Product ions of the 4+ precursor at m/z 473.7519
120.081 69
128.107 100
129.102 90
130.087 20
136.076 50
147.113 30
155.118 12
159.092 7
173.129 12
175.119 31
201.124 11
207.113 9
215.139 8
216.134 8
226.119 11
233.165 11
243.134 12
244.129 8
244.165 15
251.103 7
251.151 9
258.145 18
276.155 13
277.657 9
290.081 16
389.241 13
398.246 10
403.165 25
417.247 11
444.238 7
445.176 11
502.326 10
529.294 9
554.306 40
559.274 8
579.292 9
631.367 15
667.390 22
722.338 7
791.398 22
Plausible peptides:
  SKLDDYIFDKIHIER | 0.99
Chemical formula: C86H134N22O26
Precursor mass error: -2.9 ppm
Share of listed intensity explained: 36%
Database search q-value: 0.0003
Source protein: Mechanosensitive ion channel family protein (TDE_2323, Q73K96)
Protein positions: 59-73
Order taken from the database: S1-K2, L3-D5, F8-D9, I13-E14
Ions assigned:
| m/z | ion |
|---|---|
| 120.081 | F immonium |
| 136.076 | Y immonium |
| 175.119 | y1 |
| 216.134 | b2 |
| 277.657 | y4++ |
| 389.241 | y6-H2O++ |
| 398.246 | y6++ |
| 417.247 | y3 |
| 529.294 | y8++ |
| 554.306 | y4 |
| 559.274 | b5 |
| 667.390 | y5 |
| 722.338 | b6 |

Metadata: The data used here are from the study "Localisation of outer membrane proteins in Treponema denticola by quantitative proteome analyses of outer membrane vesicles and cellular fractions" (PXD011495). organism=Treponema denticola ATCC 35405. The sample: strain: ATCC 35405. Digestion protease: trypsin. Peptides were fragmented with HCD and the spectra were recorded on Q Exactive.